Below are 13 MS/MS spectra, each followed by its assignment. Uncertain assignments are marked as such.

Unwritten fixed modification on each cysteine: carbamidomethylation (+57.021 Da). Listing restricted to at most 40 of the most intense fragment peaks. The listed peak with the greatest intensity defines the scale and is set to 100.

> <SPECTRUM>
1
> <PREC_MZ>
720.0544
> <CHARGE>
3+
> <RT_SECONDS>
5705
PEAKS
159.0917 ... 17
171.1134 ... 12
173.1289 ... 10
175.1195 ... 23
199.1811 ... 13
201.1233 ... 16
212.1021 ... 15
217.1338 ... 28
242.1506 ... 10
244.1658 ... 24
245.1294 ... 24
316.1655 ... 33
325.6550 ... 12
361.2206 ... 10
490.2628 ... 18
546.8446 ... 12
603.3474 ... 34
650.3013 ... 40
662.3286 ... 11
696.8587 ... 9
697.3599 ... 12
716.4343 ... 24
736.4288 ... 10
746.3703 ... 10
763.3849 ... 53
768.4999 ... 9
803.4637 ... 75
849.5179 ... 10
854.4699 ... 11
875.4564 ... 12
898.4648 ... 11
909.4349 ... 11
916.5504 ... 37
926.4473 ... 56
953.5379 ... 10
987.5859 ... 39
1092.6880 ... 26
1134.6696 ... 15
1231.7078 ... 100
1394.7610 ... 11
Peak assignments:
173.1289 internal IS-CO
175.1195 y1
201.1233 internal IS
217.1338 internal PF-CO
242.1506 internal QL
245.1294 internal PF
316.1655 internal PFA
325.6550 b6^2
361.2206 y3
490.2628 y4
603.3474 y5
650.3013 b6
716.4343 y6
763.3849 b7
803.4637 y7
916.5504 y8
926.4473 b8
987.5859 y9
1231.7078 y11
1394.7610 y12
Candidate peptides:
- AHQANQLYPFAISLIESVR at M+1 (90%)

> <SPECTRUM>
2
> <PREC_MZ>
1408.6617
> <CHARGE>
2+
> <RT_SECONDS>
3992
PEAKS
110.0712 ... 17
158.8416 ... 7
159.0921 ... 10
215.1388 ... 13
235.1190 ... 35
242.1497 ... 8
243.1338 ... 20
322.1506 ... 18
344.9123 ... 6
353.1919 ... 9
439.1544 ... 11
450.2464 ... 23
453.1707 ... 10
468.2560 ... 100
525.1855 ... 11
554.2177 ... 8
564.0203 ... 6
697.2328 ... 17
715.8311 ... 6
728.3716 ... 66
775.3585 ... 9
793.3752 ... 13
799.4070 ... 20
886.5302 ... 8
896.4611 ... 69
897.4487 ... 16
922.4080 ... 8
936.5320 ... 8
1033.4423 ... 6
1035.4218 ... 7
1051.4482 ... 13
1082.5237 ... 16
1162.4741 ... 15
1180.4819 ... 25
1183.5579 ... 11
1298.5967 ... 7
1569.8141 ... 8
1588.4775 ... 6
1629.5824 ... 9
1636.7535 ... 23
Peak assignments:
110.0712 imm H
159.0921 imm W
215.1388 a2
235.1190 internal PH
242.1497 internal IQ
243.1338 b2
322.1506 internal PHS
353.1919 y3-H2O
439.1544 internal N[+0.9840]GHE
450.2464 y4-H2O
453.1707 internal GHEE
468.2560 y4
728.3716 y6
793.3752 b7
799.4070 y7
896.4611 y8
Candidate peptides:
- EIIQN[+0.9840]GHEEEPLENTWPAPYPHSK (80%)
- EIIQ[+0.9840]NGHEEEPLENTWPAPYPHSK (10%)

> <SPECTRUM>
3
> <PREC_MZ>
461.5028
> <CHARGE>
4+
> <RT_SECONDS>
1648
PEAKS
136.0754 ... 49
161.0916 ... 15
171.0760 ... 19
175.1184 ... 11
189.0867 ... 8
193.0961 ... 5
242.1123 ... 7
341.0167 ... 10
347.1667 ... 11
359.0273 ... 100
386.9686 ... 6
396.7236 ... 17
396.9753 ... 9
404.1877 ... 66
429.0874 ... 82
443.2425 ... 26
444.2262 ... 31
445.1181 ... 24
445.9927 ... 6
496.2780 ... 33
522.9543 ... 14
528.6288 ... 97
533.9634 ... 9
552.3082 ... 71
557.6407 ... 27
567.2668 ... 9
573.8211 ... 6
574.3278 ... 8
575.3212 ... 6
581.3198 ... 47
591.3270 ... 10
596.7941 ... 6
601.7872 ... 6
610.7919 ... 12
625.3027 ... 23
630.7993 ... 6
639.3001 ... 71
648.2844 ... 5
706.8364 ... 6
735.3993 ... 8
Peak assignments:
161.0916 a2
171.0760 b2-H2O
175.1184 y1
189.0867 b2
242.1123 b3-H2O
396.7236 y15^4
396.9753 y15^4 M+1
496.2780 y14^3
528.6288 y15^3
552.3082 y16^3
573.8211 y11^2
581.3198 y17^3
735.3993 y14-NH3^2
Candidate peptides:
- TSAPPSRPPPPRATASPR (90%)

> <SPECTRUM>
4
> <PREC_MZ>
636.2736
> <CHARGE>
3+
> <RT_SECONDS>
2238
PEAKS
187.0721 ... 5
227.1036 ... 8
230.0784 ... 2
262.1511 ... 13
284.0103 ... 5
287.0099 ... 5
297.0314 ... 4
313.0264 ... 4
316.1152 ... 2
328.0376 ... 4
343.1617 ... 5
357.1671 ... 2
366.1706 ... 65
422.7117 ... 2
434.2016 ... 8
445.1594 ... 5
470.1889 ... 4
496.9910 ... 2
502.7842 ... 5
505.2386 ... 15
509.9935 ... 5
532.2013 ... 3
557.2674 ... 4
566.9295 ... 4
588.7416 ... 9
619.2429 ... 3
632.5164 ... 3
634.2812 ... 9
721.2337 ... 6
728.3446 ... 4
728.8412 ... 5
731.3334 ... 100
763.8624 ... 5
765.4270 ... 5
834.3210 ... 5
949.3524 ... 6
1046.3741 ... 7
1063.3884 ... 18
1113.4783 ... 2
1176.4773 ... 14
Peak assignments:
187.0721 b2
227.1036 internal PE
230.0784 internal DN
262.1511 y2
316.1152 b3
343.1617 internal LDN
357.1671 y7-H2O^2
366.1706 y7^2
422.7117 y8^2
434.2016 y4
445.1594 b4
470.1889 internal PEAGD
505.2386 y5
634.2812 y6
721.2337 b6
731.3334 y7
834.3210 b7
949.3524 b8
1046.3741 b9-NH3
1063.3884 b9
1176.4773 b10
Candidate peptides:
- ADEEEM[+15.9949]LDNLPEAGDSR (99%)

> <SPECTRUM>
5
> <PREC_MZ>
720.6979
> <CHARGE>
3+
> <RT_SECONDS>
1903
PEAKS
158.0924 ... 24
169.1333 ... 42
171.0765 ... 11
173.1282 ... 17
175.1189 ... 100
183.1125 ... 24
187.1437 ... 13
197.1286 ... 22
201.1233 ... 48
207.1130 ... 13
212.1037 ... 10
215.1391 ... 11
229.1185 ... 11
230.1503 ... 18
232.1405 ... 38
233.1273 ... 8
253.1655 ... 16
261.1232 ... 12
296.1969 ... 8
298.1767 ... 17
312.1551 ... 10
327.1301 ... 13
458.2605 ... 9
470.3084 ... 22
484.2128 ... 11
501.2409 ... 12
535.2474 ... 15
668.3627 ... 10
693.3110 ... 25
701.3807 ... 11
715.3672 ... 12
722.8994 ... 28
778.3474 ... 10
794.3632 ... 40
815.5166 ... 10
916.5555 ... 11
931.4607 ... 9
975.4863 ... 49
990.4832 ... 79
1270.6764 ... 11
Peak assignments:
158.0924 y1-NH3
169.1333 internal PV-CO
175.1189 y1
197.1286 internal PV
201.1233 a2
229.1185 b2
230.1503 internal TK
232.1405 y2
298.1767 internal PVT
312.1551 b3-H2O
458.2605 b4
535.2474 y5
668.3627 b6-H2O
693.3110 y7
794.3632 y8
990.4832 y10
Candidate peptides:
- EVTKLDN[+0.9840]GQALPVTSASSEGR (80%)
- EVTKLDNGQ[+0.9840]ALPVTSASSEGR (10%)

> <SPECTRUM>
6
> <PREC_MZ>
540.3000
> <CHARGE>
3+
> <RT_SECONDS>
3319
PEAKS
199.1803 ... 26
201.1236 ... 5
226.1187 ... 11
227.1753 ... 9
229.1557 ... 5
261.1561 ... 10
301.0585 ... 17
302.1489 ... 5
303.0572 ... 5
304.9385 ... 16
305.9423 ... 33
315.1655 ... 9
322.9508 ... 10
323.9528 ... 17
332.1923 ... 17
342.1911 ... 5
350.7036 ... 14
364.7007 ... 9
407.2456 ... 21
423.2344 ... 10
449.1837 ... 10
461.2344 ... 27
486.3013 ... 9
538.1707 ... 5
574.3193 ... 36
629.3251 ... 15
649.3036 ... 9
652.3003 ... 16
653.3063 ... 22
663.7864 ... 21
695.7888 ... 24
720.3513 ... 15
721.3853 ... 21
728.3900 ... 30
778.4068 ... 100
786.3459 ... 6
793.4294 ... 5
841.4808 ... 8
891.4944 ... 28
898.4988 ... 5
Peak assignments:
261.1561 y2
315.1655 b5^2
332.1923 y3
364.7007 b6^2
461.2344 y4
574.3193 y5
629.3251 b5
721.3853 y6
728.3900 b6
778.4068 y7
841.4808 b7
891.4944 y8
898.4988 b8
Candidate peptides:
- KKQ[+0.9840]QDVLGFLEANK (50%)
- KKQQ[+0.9840]DVLGFLEANK (45%)

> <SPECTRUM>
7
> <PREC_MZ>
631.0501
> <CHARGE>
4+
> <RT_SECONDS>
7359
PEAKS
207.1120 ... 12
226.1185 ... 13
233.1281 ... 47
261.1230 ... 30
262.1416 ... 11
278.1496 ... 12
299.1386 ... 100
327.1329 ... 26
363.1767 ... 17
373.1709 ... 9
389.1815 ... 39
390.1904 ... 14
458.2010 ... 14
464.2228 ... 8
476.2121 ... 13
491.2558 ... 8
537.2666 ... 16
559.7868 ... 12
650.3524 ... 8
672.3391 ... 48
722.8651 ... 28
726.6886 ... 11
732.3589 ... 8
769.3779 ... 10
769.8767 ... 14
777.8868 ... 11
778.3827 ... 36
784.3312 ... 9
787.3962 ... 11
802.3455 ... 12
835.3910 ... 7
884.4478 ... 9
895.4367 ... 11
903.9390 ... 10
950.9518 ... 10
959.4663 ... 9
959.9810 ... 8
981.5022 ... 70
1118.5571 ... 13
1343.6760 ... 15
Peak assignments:
226.1185 internal PQ
233.1281 internal YP-CO
261.1230 internal YP
262.1416 y2
299.1386 a2
327.1329 b2
363.1767 internal PQH
373.1709 y3-NH3
389.1815 internal PYQ
464.2228 internal TPQH
476.2121 internal PYQS
491.2558 y8^2
537.2666 y4
559.7868 y9^2
650.3524 y5
672.3391 y11^2
722.8651 y12^2
732.3589 y18^3
777.8868 y13-H2O^2
778.3827 y13-NH3^2
784.3312 b6-H2O
802.3455 b6
884.4478 y7
895.4367 y15-NH3^2
903.9390 y15^2
959.4663 y16-NH3^2
981.5022 y8
1118.5571 y9
1343.6760 y11
Candidate peptides:
- YYPYQSFQTPQHPSFLFQDK (99%)

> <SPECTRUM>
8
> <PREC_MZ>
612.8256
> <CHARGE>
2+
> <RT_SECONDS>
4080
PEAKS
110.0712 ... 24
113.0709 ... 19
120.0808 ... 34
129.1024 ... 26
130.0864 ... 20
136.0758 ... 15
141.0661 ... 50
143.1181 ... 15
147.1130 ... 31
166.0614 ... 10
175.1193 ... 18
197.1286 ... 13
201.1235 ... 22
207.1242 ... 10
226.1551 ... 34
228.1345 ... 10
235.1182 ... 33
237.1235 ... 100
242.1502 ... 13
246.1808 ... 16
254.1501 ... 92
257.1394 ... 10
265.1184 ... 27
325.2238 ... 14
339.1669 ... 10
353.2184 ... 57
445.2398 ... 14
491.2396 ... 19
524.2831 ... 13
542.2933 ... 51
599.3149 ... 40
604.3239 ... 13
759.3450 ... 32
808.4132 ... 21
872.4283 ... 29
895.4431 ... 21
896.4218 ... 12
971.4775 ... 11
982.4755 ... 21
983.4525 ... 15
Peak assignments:
113.0709 a1
129.1024 y1-H2O
130.0864 y1-NH3
141.0661 b1
147.1130 y1
226.1551 a2
254.1501 b2
325.2238 a3
339.1669 internal PPGS
353.2184 b3
445.2398 y5
524.2831 y6-H2O
542.2933 y6
599.3149 y7
759.3450 y8
872.4283 y9
Candidate peptides:
- [+43.0058]-PLVLCGPPGSGK (99%)

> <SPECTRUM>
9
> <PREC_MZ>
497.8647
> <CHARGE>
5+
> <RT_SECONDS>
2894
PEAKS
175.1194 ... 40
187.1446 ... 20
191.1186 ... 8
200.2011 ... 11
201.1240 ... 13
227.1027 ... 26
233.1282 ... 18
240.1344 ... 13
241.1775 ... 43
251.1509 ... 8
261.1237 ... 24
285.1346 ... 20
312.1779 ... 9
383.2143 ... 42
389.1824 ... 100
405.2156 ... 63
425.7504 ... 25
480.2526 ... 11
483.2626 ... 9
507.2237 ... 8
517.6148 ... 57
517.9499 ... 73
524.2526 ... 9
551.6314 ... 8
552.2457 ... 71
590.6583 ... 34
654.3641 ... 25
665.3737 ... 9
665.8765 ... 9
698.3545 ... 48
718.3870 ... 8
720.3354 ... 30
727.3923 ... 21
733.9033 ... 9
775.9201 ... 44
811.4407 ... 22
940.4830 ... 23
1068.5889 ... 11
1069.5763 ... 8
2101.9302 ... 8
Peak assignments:
175.1194 y1
201.1240 internal LS
227.1027 internal PE
233.1282 a2
261.1237 b2
312.1779 y2
383.2143 y3
389.1824 b3
517.6148 y13^3
517.9499 y13^3 M+1
524.2526 a4
552.2457 b4
654.3641 y11-NH3^2
698.3545 y6
718.3870 y12-H2O^2
720.3354 b6
727.3923 y12^2
775.9201 y13^2
811.4407 y7
940.4830 y8
1068.5889 y9
Candidate peptides:
- PYQYPALTPEQKKELSDIAHR at M+1 (90%)

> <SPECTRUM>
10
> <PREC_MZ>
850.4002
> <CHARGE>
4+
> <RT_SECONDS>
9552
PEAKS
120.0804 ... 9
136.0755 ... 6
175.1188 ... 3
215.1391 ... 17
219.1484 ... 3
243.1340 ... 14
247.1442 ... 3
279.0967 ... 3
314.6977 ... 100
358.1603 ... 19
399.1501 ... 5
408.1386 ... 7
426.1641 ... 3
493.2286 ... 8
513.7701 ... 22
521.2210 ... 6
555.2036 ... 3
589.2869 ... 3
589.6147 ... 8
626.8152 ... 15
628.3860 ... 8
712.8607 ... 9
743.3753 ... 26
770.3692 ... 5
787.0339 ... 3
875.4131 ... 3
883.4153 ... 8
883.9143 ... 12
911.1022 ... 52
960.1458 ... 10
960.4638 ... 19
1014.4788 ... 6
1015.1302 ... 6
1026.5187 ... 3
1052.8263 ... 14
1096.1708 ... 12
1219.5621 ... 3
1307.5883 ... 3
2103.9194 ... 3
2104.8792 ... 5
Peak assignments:
120.0804 imm F
136.0755 imm Y
175.1188 y1
215.1391 a2
243.1340 b2
279.0967 internal DY
314.6977 y5^2
358.1603 b3
399.1501 internal PGED
408.1386 internal EDY
426.1641 internal DYF
493.2286 a4
513.7701 y9^2
521.2210 b4
555.2036 internal EDYF
589.2869 y16^3
626.8152 y11^2
628.3860 y5
712.8607 y13^2
770.3692 y14^2
883.4153 y16^2
883.9143 y16^2 M+1
911.1022 y24^3
1014.4788 y26^3
1026.5187 y9
1052.8263 y27^3
Candidate peptides:
- IEDYFPEFARYTTPEDATPEPGEDPRVTR (90%)

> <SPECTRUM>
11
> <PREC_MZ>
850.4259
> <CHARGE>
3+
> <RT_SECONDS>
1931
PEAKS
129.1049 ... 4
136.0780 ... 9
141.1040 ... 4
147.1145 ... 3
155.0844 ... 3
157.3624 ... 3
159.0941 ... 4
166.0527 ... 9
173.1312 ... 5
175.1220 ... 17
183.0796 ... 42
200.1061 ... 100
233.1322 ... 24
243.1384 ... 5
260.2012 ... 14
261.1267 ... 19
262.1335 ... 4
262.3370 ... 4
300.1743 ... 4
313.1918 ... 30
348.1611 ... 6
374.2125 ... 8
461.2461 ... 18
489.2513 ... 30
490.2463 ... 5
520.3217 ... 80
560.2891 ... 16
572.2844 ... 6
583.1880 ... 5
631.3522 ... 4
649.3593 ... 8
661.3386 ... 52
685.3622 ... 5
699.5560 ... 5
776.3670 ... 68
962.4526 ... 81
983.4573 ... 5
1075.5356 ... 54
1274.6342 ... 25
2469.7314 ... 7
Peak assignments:
159.0941 imm W
175.1220 y1
489.2513 y4
560.2891 y5
661.3386 y6
776.3670 y7
962.4526 y8
1075.5356 y9
Candidate peptides:
- [+43.0058]-TLLVDNKCFVLQLWDTAGQER (90%)

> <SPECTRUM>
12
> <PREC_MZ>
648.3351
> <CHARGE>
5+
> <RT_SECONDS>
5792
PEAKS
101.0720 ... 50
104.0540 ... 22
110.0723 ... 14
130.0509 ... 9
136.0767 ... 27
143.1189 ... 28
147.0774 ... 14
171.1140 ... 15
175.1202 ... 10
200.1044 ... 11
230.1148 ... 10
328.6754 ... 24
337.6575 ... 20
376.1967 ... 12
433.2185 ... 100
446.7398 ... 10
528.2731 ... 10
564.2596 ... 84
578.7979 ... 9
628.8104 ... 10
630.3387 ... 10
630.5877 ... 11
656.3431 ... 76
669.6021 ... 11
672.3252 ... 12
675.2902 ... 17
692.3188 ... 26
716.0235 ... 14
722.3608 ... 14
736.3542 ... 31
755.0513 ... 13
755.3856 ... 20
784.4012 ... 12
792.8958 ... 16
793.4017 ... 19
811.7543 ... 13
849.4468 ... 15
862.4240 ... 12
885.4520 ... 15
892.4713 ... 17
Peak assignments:
101.0720 imm Q
104.0540 imm M
110.0723 imm H
143.1189 internal IG-CO
171.1140 internal IG
175.1202 y1
200.1044 b2
337.6575 y6-H2O^2
376.1967 y3
433.2185 y4
564.2596 y5
628.8104 b10^2
672.3252 b11^2
675.2902 y6-NH3
692.3188 y6
736.3542 b12^2
755.0513 b19^3
755.3856 b19^3 M+1
792.8958 b13^2
793.4017 b13^2 M+1
811.7543 b21^3
849.4468 b22^3
862.4240 y8
Candidate peptides:
- AQEHKREFTESQLQEGKHVIGLQMGSNR (90%)

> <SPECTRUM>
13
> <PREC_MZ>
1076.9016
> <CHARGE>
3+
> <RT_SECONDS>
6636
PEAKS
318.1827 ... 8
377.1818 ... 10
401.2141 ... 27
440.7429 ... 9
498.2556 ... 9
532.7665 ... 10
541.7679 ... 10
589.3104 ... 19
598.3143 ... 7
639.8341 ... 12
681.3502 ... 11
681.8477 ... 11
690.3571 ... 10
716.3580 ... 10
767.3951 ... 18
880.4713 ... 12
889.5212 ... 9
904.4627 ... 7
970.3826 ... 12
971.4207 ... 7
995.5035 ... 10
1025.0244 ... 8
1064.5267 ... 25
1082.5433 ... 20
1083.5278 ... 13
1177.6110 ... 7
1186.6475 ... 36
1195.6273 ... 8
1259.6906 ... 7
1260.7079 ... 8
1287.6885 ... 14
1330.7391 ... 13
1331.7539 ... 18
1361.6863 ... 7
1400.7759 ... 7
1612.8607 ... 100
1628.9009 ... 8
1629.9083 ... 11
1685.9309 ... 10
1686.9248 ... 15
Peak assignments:
401.2141 y3
716.3580 y6
1186.6475 y10
1287.6885 y11
1400.7759 y12
1612.8607 y14
Candidate peptides:
- [+42.0106]-M[+15.9949]IQVVDEIDSITTLPDLTPLFISIDPER (60%)
- other (40%)

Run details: The sample was sourced from Homo sapiens. Protease for the digest: trypsin. Precursor fragmentation: HCD.